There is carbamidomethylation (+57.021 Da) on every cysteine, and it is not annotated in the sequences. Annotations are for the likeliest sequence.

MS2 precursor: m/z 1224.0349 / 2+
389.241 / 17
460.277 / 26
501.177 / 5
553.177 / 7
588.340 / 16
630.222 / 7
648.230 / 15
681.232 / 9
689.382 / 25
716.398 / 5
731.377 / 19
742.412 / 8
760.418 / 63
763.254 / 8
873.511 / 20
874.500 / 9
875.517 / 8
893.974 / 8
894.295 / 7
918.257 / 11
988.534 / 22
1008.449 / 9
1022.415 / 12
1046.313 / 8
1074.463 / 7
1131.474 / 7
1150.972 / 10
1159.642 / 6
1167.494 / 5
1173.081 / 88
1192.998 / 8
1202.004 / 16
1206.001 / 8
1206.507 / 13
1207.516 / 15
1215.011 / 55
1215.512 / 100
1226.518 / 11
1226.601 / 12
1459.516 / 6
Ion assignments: 389.24 -> y3+ +LEK | 460.28 -> y4+ +A | 588.34 -> y5+ +Q | 689.38 -> y6+ +T | 760.42 -> y7+ +A | 873.51 -> y8+ +I | 988.53 -> y9+ +D | 1008.45 -> y18++ | 1131.47 -> y20++ +DM | 648.23 -> b6+ | 918.26 -> b8+ +D[+23.9581]M | 1046.31 -> b9+ +Q | 1459.52 -> b13+ | 742.41 -> y7-H2O+ | 501.18 -> b5-H2O+ | 630.22 -> b6-H2O+ | 1215.01 -> precursor-H2O++ | 1215.51 -> precursor-NH3++
Sequence: NADMSEDMQQDAVDIATQALEK plus an aluminium ion in place of three protons (+23.958 Da), site not determined
Confidence: 0.90
Also possible: -
Observed mass: 2446.055 Da

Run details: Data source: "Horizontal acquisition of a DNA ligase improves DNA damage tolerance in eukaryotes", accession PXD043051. Organism of origin: Adineta vaga. Peptides were generated by digestion with trypsin. Which instrument? timsTOF Pro.